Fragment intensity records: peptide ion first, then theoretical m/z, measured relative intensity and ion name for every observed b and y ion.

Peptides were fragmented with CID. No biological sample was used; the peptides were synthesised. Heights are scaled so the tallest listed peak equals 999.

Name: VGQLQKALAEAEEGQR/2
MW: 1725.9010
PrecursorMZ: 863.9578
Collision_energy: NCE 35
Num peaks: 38
285.156 62 b3
303.178 20 y2
360.199 109 y3
398.240 66 b4
445.204 3 y8++
455.279 6 b9++
489.242 127 y4
526.298 111 b5
537.265 10 y10++
555.319 13 b11++
601.312 25 y11++
618.284 120 y5
654.393 99 b6
665.341 34 y12++
684.362 6 b13++
689.321 366 y6
712.873 10 b14++
721.884 80 y13++
725.430 190 b7
776.902 64 b15++
785.913 48 y14++
814.424 131 y15++
818.364 300 y7
838.515 258 b8
889.401 617 y8
909.552 137 b9
1002.485 641 y9
1038.594 151 b10
1073.522 999 y10
1109.631 61 b11
1201.617 561 y11
1238.674 89 b12
1329.676 194 y12
1367.717 67 b13
1424.738 13 b14
1442.760 39 y13
1552.797 42 b15
1570.818 9 y14

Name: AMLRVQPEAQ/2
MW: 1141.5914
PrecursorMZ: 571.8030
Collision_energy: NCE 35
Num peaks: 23
203.085 4 b2
218.114 53 y2
286.173 2 b5++
316.169 3 b3
347.156 6 y3
350.202 1 b6++
398.729 3 b7++
414.222 1 y7++
444.209 870 y4
463.250 12 b8++
470.764 11 y8++
472.270 67 b4
498.768 156 b9++
536.284 6 y9++
571.338 1 b5
572.267 1 y5
671.336 19 y6
699.397 999 b6
796.450 12 b7
827.437 13 y7
925.492 116 b8
940.521 17 y8
996.530 200 b9

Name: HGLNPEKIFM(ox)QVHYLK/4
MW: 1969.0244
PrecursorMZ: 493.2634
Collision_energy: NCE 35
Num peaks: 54
147.113 51 y1
187.445 25 y4+++
195.088 84 b2
211.611 14 b4++
212.134 23 y3++
259.473 9 b7+++
260.137 110 b5++
260.197 110 y2
263.154 9 y6+++
280.663 84 y4++
297.168 13 b8+++
308.172 74 b3
312.165 5 y7+++
330.197 68 y5++
346.191 25 b9+++
388.706 16 b7++
394.227 50 y6++
395.202 125 b10+++
398.883 128 y9+++
422.215 916 b4
423.260 400 y3
441.581 186 y10+++
445.248 217 b8++
467.744 102 y7++
470.911 76 b12+++
484.595 204 y11+++
516.946 999 y12+++
518.782 179 b9++
519.267 179 b5
541.279 518 y8++
554.961 148 y13+++
560.319 717 y4
570.952 853 b14+++
592.300 226 b10++
592.655 226 y14+++
597.821 715 y9++
608.647 461 b15+++
648.310 537 b6
656.329 249 b11++
659.388 160 y5
661.868 827 y10++
705.864 114 b12++
726.389 99 y11++
774.916 430 y12++
776.405 104 b7
787.446 125 y6
831.937 66 y13++
855.925 72 b14++
888.479 11 y14++
916.990 4 y15++
934.482 29 y7
1081.550 9 y8
1183.593 2 b10
1194.634 17 y9

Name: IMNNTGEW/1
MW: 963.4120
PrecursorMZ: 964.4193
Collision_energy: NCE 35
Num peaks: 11
334.140 10 y2
359.175 37 b3
391.161 19 y3
473.218 188 b4
492.209 155 y4
574.265 311 b5
606.252 150 y5
631.287 128 b6
720.295 649 y6
760.329 999 b7
851.335 41 y7

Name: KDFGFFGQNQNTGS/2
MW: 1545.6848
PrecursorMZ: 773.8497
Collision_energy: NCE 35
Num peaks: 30
244.129 43 b2
264.119 36 y3
378.162 63 y4
391.198 139 b3
400.192 4 b7++
448.219 76 b4
464.222 12 b8++
506.221 59 y5
521.243 8 b9++
585.272 70 b10++
595.287 793 b5
620.263 306 y6
642.294 147 b11++
692.818 922 b12++
721.328 409 b13++
742.356 999 b6
748.322 168 y7
799.377 140 b7
805.344 422 y8
927.436 547 b8
952.412 692 y9
1041.479 200 b9
1099.480 77 y10
1156.502 130 y11
1169.537 381 b10
1283.580 253 b11
1303.570 78 y12
1384.628 20 b12
1418.597 8 y13
1441.650 2 b13

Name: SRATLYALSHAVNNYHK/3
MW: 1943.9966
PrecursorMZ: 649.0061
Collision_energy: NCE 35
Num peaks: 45
224.121 5 y3++
244.140 143 b2
265.158 4 b5++
281.143 14 y4++
284.172 76 y2
315.178 18 b3
338.164 23 y5++
382.208 46 b7++
416.225 38 b4
423.217 12 y7++
438.751 43 b8++
447.235 65 y3
482.267 139 b9++
491.746 283 y8++
529.309 125 b5
535.262 374 y9++
550.796 515 b10++
561.278 112 y4
586.315 919 b11++
591.804 299 y10++
627.323 456 y11++
635.849 378 b12++
675.321 197 y5
692.373 237 b6
692.870 237 b13++
749.892 323 b14++
763.410 279 b7
765.397 82 y13++
774.389 534 y6
815.920 56 y14++
831.423 999 b15++
845.426 525 y7
851.439 150 y15++
876.494 361 b8
899.953 448 b16++
929.490 43 y16++
963.526 371 b9
982.485 140 y8
1069.517 134 y9
1100.585 87 b10
1171.622 10 b11
1182.601 6 y10
1253.639 3 y11
1270.690 14 b12
1498.776 4 b14

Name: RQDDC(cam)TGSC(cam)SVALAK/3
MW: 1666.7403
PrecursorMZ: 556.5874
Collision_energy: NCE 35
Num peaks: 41
166.121 3 y3++
218.150 222 y2
251.173 23 y5++
258.114 27 b4++
285.167 39 b2
294.689 13 y6++
331.234 172 y3
338.129 68 b5++
374.705 220 y7++
388.653 231 b6++
400.194 66 b3
402.271 267 y4
417.164 127 b7++
418.221 165 y8++
446.731 321 y9++
460.680 408 b8++
497.255 176 y10++
501.340 163 y5
515.221 197 b4
540.695 209 b9++
577.271 39 y11++
584.211 198 b10++
588.372 415 y6
633.746 206 b11++
634.784 68 y12++
669.264 434 b12++
675.252 264 b5
692.298 26 y13++
725.806 999 b13++
748.402 499 y7
756.327 28 y14++
761.325 713 b14++
776.299 261 b6
833.321 135 b7
835.434 238 y8
892.456 261 y9
920.353 62 b8
993.503 22 y10
1153.534 1 y11
1167.415 3 b10
1337.521 2 b12

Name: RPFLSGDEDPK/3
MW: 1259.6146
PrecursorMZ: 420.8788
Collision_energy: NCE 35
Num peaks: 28
127.584 4 b2++
147.113 22 y1
180.100 1 y3++
201.118 11 b3++
244.166 912 y2
254.161 471 b2
257.660 109 b4++
301.176 419 b5++
302.135 66 y5++
329.687 180 b6++
330.645 364 y6++
359.193 51 y3
374.161 999 y7++
387.201 152 b7++
401.230 322 b3
430.703 41 y8++
451.722 70 b8++
488.235 118 y4
504.238 835 y9++
509.235 922 b9++
514.314 678 b4
557.762 20 b10++
601.346 229 b5
603.262 210 y5
658.367 23 b6
660.284 366 y6
747.316 304 y7
773.394 6 b7

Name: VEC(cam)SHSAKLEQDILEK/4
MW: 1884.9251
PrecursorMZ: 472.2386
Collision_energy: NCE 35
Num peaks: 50
147.113 7 y1
195.123 4 y3++
229.118 64 b2
251.665 5 y4++
276.155 8 y2
300.473 2 b8+++
307.124 11 b5++
338.168 3 b9+++
350.640 10 b6++
372.548 5 y9+++
373.208 8 y6++
381.182 5 b10+++
386.158 6 b7++
389.149 51 b3
389.239 51 y3
396.227 3 y10+++
423.868 8 b11+++
425.238 7 y11+++
450.206 11 b8++
462.210 41 b12+++
476.181 1 b4
494.271 14 y8++
499.905 43 b13+++
499.935 43 y13+++
502.324 31 y4
537.600 21 b14+++
553.279 999 y14+++
558.319 8 y9++
571.269 12 b10++
580.614 5 b15+++
593.838 24 y10++
596.293 788 y15+++
613.240 1 b5
617.350 16 y5
635.298 10 b11++
637.354 66 y11++
692.812 68 b12++
700.272 4 b6
705.883 7 y12++
745.409 16 y6
749.354 24 b13++
749.399 24 y13++
771.309 3 b7
805.896 7 b14++
829.414 3 y14++
874.452 4 y7
893.936 1 y15++
899.404 1 b8
987.536 1 y8
1012.488 1 b9

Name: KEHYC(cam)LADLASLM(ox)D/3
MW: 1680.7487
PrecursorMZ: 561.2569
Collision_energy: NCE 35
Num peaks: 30
198.106 3 b3++
258.145 7 b2
281.080 297 y2
359.652 17 b5++
394.164 64 y3
395.204 20 b3
416.195 40 b6++
451.713 70 b7++
481.196 142 y4
509.227 56 b8++
552.233 71 y5
565.769 59 b9++
601.287 320 b10++
644.803 247 b11++
665.317 33 y6
701.345 773 b12++
718.298 54 b5
774.863 999 b13++
777.334 28 y13++
780.344 28 y7
831.382 10 b6
851.382 7 y8
902.419 8 b7
964.466 2 y9
1017.446 9 b8
1124.496 1 y10
1130.530 3 b9
1201.567 2 b10
1288.599 1 b11
1401.683 1 b12